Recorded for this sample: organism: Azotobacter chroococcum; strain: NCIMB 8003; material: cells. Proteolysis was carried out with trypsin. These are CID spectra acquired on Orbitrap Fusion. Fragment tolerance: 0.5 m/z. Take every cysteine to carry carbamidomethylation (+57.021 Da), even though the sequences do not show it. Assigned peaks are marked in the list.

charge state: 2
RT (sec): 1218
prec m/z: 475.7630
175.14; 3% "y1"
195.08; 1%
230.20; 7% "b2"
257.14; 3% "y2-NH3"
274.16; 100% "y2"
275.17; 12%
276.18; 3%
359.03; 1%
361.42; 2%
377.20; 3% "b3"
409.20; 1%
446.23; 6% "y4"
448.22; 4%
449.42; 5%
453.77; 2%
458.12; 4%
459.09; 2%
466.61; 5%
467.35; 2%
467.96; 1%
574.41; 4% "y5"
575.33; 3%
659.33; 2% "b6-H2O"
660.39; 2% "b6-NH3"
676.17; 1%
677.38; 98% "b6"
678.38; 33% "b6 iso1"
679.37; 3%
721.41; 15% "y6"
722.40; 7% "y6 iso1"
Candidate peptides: {"TQFKGDVR": "99%"}
Modifications: none | Elemental formula: C41H67N13O13 | Precursor mass error: +14.0 ppm | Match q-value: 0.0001